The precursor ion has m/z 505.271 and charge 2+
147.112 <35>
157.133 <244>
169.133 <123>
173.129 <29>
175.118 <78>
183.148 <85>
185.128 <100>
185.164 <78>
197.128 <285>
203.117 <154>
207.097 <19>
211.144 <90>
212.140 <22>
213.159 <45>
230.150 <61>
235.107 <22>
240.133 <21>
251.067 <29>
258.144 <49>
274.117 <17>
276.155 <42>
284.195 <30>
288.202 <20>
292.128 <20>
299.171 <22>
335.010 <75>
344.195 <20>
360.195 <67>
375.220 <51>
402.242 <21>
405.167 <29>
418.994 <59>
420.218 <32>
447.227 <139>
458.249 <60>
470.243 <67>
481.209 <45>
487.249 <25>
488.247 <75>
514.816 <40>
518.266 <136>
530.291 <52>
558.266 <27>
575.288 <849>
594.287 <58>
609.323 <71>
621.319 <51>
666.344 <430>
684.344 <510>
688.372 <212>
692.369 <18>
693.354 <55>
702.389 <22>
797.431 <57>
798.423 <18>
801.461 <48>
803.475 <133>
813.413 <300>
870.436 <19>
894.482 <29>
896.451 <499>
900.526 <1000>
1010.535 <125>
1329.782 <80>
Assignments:
147.112	y1+
276.155	y2+
375.220	y3+
609.323	y5+
666.344	y6+
813.413	y7+
870.436	y8+
197.128	b2+
344.195	b3+
488.247	b5+
258.144	y2-H2O+
470.243	b5-H2O+
169.133	a2+
274.117	internal FGS-H2O
292.128	internal FGS
First choice: [+26.0157]-IGFGSFVEK
Reliability: moderate
Neutral mass: 1008.527 Da

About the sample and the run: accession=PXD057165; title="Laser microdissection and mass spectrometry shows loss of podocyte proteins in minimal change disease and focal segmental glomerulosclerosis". Organism: Homo sapiens. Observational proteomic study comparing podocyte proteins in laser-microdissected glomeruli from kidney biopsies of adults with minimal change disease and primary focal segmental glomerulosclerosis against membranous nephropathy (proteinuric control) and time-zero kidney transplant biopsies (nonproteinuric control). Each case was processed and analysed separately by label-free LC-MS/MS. FFPE kidney sections on PEN slides, deparaffinized; glomeruli laser-microdissected; proteins extracted by heating at 98°C in Tris/zwittergent, reduced with TCEP, alkylated with iodoacetamide, digested with trypsin/LysC; label-free LC-MS/MS on Q Exactive. Sample conditions: material: kidney glomeruli (laser-microdissected, FFPE biopsy); clinical group: control (time zero kidney transplant). Protease: trypsin. Spectra were acquired on Q Exactive.